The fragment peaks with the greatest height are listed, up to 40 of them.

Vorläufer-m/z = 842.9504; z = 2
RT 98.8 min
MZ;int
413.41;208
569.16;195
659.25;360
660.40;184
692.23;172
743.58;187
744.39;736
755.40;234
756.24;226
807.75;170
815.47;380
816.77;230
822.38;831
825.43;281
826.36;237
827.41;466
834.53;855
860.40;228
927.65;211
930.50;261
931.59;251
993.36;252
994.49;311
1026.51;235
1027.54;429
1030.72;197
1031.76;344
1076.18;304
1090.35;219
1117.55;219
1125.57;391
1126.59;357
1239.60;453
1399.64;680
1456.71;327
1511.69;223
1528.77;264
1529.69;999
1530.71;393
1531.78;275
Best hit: [TMT6plex]-GPGGAWAAEVISNAR (fairly high, 90%)
Modifications: a TMT 6/10/11-plex tag on the N-terminus; Chemical formula: C71[13C]4H118N21[15N]O22; Calculated mass: 1683.8896 Da; Precursor error: -2.0 ppm; Share of listed intensity explained: 14%; From protein: Serum amyloid A-2 protein (SAA2, P0DJI9); Taxon: Homo sapiens; Measured neutral mass: 1683.886 Da; Order not shown by the fragments: G1-A5, A7-E9, I11-R15
Ions assigned: 569.16 = b5 | 659.25 = y6 | 660.40 = y6 13C | 755.40 = b6 | 930.50 = y9 | 1026.51 = b9 | 1125.57 = b10

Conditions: The sample was obtained from Homo sapiens. The protein sample was treated with trypsin for digestion. Spectra were acquired by CID fragmentation; the instrument was Orbitrap Fusion. Fragment tolerance: 0.5 m/z.